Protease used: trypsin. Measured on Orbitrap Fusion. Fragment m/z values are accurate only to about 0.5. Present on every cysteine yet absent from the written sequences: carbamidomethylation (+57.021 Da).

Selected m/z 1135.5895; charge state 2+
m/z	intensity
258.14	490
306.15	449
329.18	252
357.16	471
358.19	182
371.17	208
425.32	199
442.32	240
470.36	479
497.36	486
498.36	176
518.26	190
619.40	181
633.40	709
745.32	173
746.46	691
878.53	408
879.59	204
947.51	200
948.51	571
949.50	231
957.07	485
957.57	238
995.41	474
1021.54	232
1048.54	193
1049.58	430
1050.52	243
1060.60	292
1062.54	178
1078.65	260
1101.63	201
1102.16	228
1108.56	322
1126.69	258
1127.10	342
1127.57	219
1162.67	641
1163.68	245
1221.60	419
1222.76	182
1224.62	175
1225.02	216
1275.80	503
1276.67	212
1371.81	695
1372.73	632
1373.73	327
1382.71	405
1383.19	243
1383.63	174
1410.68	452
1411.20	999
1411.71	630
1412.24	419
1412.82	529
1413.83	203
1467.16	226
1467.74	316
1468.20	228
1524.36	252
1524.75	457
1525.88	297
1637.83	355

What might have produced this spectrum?
- DIETGNDLHLLTSDIPFTLR - 0.99

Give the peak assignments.
y5+: 633.40
y6+: 746.46
y8+: 948.51
y9+: 1049.58
y10+: 1162.67
y11+: 1275.80
y12+: 1412.82
y13+: 1525.88
y17++: 957.07
y18++: 1021.54
b3+: 358.19
b7+: 745.32
b9+: 995.41
b10+: 1108.56
b11+: 1221.60
b14+: 1524.75
b15+: 1637.83
b19++: 1048.54
y3-H2O+: 371.17
y4-H2O+: 518.26
p-H2O++: 1126.69
y8+ isotope: 949.50
y9+ isotope: 1050.52
y10+ isotope: 1163.68
b11+ isotope: 1222.76
y11+ isotope: 1276.67
y12+ isotope: 1413.83

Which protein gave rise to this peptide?
Small ribosomal subunit protein uS13 (rps13, A9A437), residues 89 to 108.

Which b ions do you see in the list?
b3, b7, b9, b10, b11, b14, b15 and b19.